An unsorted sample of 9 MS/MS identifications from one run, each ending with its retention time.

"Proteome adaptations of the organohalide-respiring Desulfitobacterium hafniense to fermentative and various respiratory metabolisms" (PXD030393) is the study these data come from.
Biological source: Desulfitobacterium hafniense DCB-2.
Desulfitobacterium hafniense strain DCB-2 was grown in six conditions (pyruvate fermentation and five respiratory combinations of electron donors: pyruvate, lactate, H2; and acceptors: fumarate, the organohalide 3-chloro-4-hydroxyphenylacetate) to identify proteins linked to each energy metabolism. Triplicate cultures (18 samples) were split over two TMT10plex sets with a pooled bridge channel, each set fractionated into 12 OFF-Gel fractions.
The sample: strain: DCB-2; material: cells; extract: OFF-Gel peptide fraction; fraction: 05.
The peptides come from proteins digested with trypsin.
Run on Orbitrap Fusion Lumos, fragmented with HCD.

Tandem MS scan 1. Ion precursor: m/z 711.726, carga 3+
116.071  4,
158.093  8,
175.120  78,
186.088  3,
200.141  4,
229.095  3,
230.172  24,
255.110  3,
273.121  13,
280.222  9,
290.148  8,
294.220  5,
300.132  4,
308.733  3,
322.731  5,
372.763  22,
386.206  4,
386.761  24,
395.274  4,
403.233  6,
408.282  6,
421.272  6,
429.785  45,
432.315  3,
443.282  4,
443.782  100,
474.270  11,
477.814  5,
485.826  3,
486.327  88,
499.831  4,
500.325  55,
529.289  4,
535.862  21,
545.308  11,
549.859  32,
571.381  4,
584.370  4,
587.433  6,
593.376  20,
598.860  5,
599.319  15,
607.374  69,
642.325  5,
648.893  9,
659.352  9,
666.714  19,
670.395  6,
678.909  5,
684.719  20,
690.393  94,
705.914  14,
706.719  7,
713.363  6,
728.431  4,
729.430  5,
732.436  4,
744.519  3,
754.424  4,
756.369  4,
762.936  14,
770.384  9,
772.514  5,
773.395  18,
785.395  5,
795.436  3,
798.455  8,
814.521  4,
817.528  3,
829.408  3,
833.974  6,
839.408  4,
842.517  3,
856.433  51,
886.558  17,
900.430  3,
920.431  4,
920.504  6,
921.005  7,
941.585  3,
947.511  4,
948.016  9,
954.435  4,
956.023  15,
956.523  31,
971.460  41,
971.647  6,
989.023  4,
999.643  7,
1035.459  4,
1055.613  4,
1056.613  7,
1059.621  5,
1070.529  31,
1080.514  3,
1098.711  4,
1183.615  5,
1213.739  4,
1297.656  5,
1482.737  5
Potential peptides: {"(tmt)-K(tmt)GQNIVDM(ox)NNAAIDR": "99%"}
Annotation: {"y1-NH3": 158.093, "y1": 175.120, "cleaved tag": 230.172, "y2-NH3": 273.121, "y2": 290.148, "b1++": 294.220, "int(GQN)": 300.132, "b2++": 322.731, "y3-NH3": 386.206, "b3++": 386.761, "y3": 403.233, "b4++": 443.782, "y4": 474.270, "b5++": 500.325, "y5": 545.308, "b6++": 549.859, "b1": 587.433, "b7-NH3++": 598.860, "b7++": 607.374, "y6-NH3": 642.325, "y6": 659.352, "p-CH4SO+++": 690.393, "a3": 744.519, "y7-NH3": 756.369, "b3": 772.514, "y7": 773.395, "y8-CH4SO": 856.433, "b4": 886.558, "y8": 920.431, "y9-CH4SO": 971.460, "a5": 971.647, "b5": 999.643, "y9": 1035.459, "y10-CH4SO": 1070.529, "b6": 1098.711, "y11-CH4SO": 1183.615, "b7": 1213.739, "y12-CH4SO": 1297.656, "y14-CH4SO": 1482.737}
Elution time: 63.1 minutes

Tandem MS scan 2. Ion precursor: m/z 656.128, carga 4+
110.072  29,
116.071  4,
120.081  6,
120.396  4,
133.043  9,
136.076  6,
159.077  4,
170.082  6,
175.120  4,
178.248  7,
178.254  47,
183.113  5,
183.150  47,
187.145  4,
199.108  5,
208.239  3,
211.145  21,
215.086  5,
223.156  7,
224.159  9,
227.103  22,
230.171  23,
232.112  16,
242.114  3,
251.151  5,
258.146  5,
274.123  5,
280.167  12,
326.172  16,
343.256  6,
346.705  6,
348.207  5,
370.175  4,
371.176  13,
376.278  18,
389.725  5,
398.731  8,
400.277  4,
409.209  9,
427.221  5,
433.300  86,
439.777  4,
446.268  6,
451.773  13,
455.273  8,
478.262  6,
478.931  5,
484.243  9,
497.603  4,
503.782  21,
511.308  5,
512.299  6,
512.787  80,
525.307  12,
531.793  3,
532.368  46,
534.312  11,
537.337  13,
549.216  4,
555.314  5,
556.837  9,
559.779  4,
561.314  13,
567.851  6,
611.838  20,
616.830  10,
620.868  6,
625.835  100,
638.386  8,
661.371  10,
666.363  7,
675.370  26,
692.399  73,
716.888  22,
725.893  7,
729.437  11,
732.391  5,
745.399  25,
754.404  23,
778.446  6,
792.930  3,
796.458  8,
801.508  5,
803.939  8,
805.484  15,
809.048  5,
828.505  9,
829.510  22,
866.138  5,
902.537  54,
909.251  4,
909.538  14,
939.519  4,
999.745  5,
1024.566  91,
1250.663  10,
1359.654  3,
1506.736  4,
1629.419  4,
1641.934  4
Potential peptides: {"(tmt)-IGHTGTLDPEVTGVLPIC(cam)VGK(tmt)": "99%"}
Annotation: {"H immonium": 110.072, "C(cam) immonium": 133.043, "int(TG)": 159.077, "int(LP-CO)": 183.150, "int(PE-CO)": 199.108, "int(LP)": 211.145, "int(PE)": 227.103, "cleaved tag": 230.171, "int(VTG)": 258.146, "int(IC(cam))": 274.123, "int(LDP)": 326.172, "b1": 343.256, "y4++": 346.705, "b5++": 348.207, "int(PIC(cam))": 371.176, "y1": 376.278, "b6-H2O++": 389.725, "b6++": 398.731, "b2": 400.277, "int(TLDP)": 427.221, "y2": 433.300, "b7-H2O++": 446.268, "y6++": 451.773, "b7++": 455.273, "int(PEVTG)": 484.243, "b8-H2O++": 503.782, "b8++": 512.787, "y3": 532.368, "b3": 537.337, "b9++": 561.314, "b10-H2O++": 616.830, "b10++": 625.835, "b4": 638.386, "b11-H2O++": 666.363, "b11++": 675.370, "y4": 692.399, "b12-H2O++": 716.888, "b12++": 725.893, "b13-H2O++": 745.399, "b13++": 754.404, "b6-H2O": 778.446, "b6": 796.458, "b14++": 803.939, "y5": 805.484, "y6": 902.537, "b7": 909.538, "b8": 1024.566, "b10": 1250.663}
Elution time: 103.5 minutes

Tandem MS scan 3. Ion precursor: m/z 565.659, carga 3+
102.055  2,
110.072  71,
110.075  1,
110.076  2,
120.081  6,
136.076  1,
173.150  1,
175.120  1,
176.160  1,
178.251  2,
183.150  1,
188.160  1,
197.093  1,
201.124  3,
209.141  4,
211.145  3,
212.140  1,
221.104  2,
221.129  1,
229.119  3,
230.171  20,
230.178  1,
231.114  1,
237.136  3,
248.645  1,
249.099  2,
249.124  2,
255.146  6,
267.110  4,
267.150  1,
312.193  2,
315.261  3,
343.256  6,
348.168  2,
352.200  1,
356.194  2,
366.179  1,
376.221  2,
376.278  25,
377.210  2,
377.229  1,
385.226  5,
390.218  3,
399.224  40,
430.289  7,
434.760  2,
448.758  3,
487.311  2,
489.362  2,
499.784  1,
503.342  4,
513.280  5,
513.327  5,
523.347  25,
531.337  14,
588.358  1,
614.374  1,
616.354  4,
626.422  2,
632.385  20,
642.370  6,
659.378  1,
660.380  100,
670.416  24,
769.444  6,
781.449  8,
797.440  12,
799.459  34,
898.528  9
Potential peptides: {"(tmt)-LSTEHVEFFK(tmt)": "99%"}
Annotation: {"E immonium": 102.055, "H immonium": 110.072, "F immonium": 120.081, "int(VE-CO)": 201.124, "int(HV-CO)": 209.141, "int(VE)": 229.119, "cleaved tag": 230.171, "int(HV)": 237.136, "int(EH-H2O)": 249.099, "int(EH)": 267.110, "a1": 315.261, "b1": 343.256, "int(EHV-H2O)": 348.168, "int(EHV)": 366.179, "y1": 376.278, "b5-H2O++": 390.218, "b5++": 399.224, "b2": 430.289, "b6++": 448.758, "a3": 503.342, "b7++": 513.280, "b3-H2O": 513.327, "y2": 523.347, "b3": 531.337, "a4": 632.385, "b4-H2O": 642.370, "b4": 660.380, "y3": 670.416, "a5": 769.444, "y4-H2O": 781.449, "b5": 797.440, "y4": 799.459, "y5": 898.528}
Elution time: 87.4 minutes

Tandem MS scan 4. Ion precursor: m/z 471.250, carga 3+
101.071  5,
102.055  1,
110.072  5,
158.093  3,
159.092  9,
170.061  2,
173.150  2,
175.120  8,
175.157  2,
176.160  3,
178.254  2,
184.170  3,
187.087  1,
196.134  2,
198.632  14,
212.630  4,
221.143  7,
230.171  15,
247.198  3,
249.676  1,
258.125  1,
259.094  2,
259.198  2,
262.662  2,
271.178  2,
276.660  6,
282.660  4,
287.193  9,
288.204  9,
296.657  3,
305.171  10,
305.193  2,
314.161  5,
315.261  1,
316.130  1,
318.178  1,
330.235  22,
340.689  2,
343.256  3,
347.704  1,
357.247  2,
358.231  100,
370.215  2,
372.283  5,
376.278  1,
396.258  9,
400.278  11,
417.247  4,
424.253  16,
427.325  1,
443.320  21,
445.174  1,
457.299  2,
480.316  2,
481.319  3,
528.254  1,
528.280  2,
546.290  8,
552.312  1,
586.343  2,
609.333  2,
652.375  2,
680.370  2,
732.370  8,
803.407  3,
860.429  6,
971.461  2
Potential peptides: {"(tmt)-GHQGAWEELR": "99%"}
Annotation: {"Q immonium": 101.071, "E immonium": 102.055, "H immonium": 110.072, "y1-NH3": 158.093, "W immonium": 159.092, "y1": 175.120, "b2++": 212.630, "cleaved tag": 230.171, "a1": 259.198, "y2-NH3": 271.178, "b3++": 276.660, "b1": 287.193, "y2": 288.204, "b4-NH3++": 296.657, "b4++": 305.171, "b5++": 340.689, "a2": 396.258, "y3": 417.247, "b2": 424.253, "int(WEE)": 445.174, "y4-H2O": 528.280, "y4": 546.290, "b3": 552.312, "b4": 609.333, "a5": 652.375, "b5": 680.370, "y5": 732.370, "y6": 803.407, "y7": 860.429, "y8-NH3": 971.461}
Elution time: 60.9 minutes

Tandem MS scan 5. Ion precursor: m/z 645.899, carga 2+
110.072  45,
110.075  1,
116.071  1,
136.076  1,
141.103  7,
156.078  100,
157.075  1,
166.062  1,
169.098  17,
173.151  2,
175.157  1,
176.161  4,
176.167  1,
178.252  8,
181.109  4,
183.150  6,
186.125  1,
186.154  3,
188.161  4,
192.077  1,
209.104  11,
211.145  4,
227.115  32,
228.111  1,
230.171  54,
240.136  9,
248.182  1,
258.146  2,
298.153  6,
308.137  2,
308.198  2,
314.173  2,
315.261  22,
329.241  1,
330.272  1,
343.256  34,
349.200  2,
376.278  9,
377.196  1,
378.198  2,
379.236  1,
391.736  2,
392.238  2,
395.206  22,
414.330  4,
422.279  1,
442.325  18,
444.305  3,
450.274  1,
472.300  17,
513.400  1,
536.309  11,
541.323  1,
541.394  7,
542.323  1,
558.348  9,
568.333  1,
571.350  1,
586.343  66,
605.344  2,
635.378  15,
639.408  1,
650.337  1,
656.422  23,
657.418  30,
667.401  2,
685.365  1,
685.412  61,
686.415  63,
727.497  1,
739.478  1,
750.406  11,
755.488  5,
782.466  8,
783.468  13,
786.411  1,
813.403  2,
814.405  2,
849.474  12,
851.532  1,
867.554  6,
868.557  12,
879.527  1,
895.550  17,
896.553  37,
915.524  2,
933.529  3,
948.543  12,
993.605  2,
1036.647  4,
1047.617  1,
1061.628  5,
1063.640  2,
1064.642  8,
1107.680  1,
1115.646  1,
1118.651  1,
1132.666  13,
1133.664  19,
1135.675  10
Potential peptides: {"(tmt)-LVVDVC(cam)K(tmt)": "99%"}
Annotation: {"cleaved tag": 230.171, "a1": 315.261, "b1": 343.256, "y1": 376.278, "a2": 414.330, "b2": 442.325, "a3": 513.400, "y2": 536.309, "b3": 541.394, "y3": 635.378, "b4": 656.422, "a5": 727.497, "y4": 750.406, "b5": 755.488, "y5": 849.474, "b6": 915.524, "y6": 948.543}
Elution time: 86.4 minutes

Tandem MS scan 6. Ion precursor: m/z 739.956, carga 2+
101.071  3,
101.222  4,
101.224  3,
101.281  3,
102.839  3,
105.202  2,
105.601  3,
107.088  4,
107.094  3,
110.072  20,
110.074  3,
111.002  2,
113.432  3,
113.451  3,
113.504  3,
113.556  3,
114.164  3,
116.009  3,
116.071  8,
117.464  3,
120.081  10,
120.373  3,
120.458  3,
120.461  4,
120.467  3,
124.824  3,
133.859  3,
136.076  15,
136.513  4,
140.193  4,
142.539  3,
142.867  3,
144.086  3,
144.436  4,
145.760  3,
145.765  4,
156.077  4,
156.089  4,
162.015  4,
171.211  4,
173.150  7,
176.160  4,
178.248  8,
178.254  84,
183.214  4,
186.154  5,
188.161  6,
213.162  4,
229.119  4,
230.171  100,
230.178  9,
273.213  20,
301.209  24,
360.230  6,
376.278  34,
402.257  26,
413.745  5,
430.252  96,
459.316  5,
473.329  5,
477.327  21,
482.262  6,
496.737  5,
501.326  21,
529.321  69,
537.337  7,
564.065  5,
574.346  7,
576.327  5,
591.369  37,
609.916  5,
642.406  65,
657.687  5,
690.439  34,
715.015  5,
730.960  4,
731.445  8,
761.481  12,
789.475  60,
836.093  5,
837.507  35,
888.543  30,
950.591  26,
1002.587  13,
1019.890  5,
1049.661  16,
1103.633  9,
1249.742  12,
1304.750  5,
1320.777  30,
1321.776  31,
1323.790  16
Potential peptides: {"(tmt)-AEVLFVNTK(tmt)": "99%"}
Annotation: {"F immonium": 120.081, "int(VL)": 213.162, "int(EV)": 229.119, "cleaved tag": 230.171, "a1": 273.213, "b1": 301.209, "int(VLF)": 360.230, "y1": 376.278, "a2": 402.257, "b2": 430.252, "y2-H2O": 459.316, "y2": 477.327, "a3": 501.326, "b3": 529.321, "y3-NH3": 574.346, "y3": 591.369, "b4": 642.406, "y4": 690.439, "p-NH3++": 731.445, "a5": 761.481, "b5": 789.475, "y5": 837.507, "b6": 888.543, "y6": 950.591, "b7": 1002.587, "y7": 1049.661, "b8": 1103.633}
Elution time: 92.4 minutes

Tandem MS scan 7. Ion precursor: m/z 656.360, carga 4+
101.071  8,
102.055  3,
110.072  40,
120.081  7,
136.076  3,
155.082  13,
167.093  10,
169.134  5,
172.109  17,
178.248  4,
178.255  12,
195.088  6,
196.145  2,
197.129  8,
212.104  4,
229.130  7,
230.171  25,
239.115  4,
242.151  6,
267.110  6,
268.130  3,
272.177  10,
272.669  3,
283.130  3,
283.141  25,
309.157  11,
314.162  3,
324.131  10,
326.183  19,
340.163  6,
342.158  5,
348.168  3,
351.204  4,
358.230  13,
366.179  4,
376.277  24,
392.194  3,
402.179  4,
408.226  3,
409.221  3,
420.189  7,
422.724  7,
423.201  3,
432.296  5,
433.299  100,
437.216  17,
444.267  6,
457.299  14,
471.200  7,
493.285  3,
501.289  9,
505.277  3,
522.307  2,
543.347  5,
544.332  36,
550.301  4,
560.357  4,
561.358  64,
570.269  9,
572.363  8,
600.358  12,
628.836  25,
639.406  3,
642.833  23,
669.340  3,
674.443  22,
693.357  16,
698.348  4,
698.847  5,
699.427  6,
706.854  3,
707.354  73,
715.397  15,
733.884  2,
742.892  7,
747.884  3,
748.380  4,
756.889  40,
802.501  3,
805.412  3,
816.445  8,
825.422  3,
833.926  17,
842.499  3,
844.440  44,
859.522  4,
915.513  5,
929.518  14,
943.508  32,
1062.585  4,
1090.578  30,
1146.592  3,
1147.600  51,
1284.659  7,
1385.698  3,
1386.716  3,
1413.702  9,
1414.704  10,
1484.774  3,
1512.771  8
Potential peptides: {"(tmt)-QVSGNEVFGHEVPGPGQLQGK(tmt)": "99%"}
Annotation: {"Q immonium": 101.071, "E immonium": 102.055, "H immonium": 110.072, "F immonium": 120.081, "int(PG)": 155.082, "int(GH-CO)": 167.093, "int(VP-CO)": 169.134, "int(GH)": 195.088, "int(VP)": 197.129, "int(GPG)": 212.104, "cleaved tag": 230.171, "int(HE-CO)": 239.115, "int(QL)": 242.151, "int(HE)": 267.110, "y3-NH3++": 272.669, "int(PGQ)": 283.141, "int(PGPG)": 309.157, "int(GHE)": 324.131, "int(GPGQ)": 340.163, "int(FGH)": 342.158, "int(HEV-H2O)": 348.168, "int(VPGP)": 351.204, "b1": 358.230, "int(HEV)": 366.179, "y1": 376.277, "int(GHEV)": 423.201, "y2": 433.299, "int(PGPGQ)": 437.216, "b2": 457.299, "int(FGHE)": 471.200, "y3-H2O": 543.347, "b3": 544.332, "int(PGPGQL)": 550.301, "y3": 561.358, "b10++": 642.833, "y4": 674.443, "b11-H2O++": 698.348, "b11-NH3++": 698.847, "b11++": 707.354, "b5": 715.397, "b12-H2O++": 747.884, "b12-NH3++": 748.380, "b12++": 756.889, "y5": 802.501, "b13++": 805.412, "a6": 816.445, "b14++": 833.926, "y6-NH3": 842.499, "b6": 844.440, "y6": 859.522, "a7": 915.513, "b7": 943.508, "a8": 1062.585, "b8": 1090.578, "b9": 1147.600, "b10": 1284.659, "a11": 1385.698, "b11": 1413.702, "b11 isotope": 1414.704, "a12": 1484.774, "b12": 1512.771}
Elution time: 83.8 minutes

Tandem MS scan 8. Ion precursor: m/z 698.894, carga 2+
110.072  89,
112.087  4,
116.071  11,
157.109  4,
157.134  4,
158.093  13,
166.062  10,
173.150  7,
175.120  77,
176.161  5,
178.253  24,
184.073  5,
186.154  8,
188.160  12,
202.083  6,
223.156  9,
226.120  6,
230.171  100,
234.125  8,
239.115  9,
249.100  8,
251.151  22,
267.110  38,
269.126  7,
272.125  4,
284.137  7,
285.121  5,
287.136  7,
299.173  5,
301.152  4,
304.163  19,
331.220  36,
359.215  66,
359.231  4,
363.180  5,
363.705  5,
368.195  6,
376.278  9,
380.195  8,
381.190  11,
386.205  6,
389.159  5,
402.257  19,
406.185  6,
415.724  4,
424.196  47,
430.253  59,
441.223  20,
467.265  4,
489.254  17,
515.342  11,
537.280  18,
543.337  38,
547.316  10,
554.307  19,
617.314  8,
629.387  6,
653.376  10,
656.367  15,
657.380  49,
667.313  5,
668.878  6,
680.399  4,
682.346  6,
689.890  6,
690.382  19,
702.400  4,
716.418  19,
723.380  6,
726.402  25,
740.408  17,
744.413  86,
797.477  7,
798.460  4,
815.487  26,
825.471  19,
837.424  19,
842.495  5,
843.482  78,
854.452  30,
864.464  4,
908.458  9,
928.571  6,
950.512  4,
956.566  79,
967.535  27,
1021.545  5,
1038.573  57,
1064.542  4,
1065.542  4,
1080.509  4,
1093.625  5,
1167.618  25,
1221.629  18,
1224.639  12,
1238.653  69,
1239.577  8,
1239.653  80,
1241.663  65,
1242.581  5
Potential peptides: {"(tmt)-EAINSVLHER": "99%"}
Annotation: {"H immonium": 110.072, "R-NH3 immonium": 112.087, "y1-H2O": 157.109, "y1-NH3": 158.093, "y1": 175.120, "int(NS-H2O)": 184.073, "int(NS)": 202.083, "int(LH-CO)": 223.156, "cleaved tag": 230.171, "int(HE-CO)": 239.115, "int(HE-H2O)": 249.100, "int(LH)": 251.151, "int(HE)": 267.110, "y2-NH3": 287.136, "int(AIN)": 299.173, "int(NSV)": 301.152, "y2": 304.163, "a1": 331.220, "b1": 359.215, "int(LHE)": 380.195, "int(AINS)": 386.205, "a2": 402.257, "y3-NH3": 424.196, "b2": 430.253, "y3": 441.223, "a3": 515.342, "y4-NH3": 537.280, "b3": 543.337, "b8++": 547.316, "y4": 554.307, "a4": 629.387, "y5": 653.376, "b4": 657.380, "p-H2O++": 689.890, "p-NH3++": 690.382, "a5": 716.418, "y6-NH3": 723.380, "b5-H2O": 726.402, "y6": 740.408, "b5": 744.413, "a6": 815.487, "b6-H2O": 825.471, "y7-NH3": 837.424, "b6": 843.482, "y7": 854.452, "a7": 928.571, "y8-NH3": 950.512, "b7": 956.566, "y8": 967.535, "y9-NH3": 1021.545, "y9": 1038.573, "b8": 1093.625}
Elution time: 69.1 minutes

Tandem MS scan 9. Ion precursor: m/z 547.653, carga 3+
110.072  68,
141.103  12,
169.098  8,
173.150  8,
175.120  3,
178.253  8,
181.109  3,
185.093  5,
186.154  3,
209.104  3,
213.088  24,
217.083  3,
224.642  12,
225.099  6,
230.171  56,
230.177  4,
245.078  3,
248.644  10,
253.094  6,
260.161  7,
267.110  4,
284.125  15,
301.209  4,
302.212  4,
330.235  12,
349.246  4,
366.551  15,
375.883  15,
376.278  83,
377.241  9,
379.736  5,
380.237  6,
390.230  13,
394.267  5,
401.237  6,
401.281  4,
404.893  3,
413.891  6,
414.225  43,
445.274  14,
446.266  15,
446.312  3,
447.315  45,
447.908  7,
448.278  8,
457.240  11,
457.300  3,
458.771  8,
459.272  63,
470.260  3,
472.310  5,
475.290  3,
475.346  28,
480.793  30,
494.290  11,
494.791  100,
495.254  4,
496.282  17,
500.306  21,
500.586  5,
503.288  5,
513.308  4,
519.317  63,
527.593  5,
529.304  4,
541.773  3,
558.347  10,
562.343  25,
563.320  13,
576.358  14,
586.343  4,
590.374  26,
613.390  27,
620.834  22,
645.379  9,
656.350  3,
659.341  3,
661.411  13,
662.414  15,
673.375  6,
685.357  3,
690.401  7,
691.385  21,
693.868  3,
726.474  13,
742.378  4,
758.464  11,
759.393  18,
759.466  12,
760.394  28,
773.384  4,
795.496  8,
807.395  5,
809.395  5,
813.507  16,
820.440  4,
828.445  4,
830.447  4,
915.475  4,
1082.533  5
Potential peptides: {"(tmt)-NGVLLSHEGEK(tmt)": "99%"}
Annotation: {"H immonium": 110.072, "cleaved tag": 230.171, "y1": 376.278, "b2": 401.237, "a3": 472.310, "b3": 500.306, "y3": 562.343, "b4": 613.390, "y4-H2O": 673.375, "y4": 691.385, "b5": 726.474, "b6-H2O": 795.496, "b6": 813.507, "y5": 828.445, "y6": 915.475}
Elution time: 64.9 minutes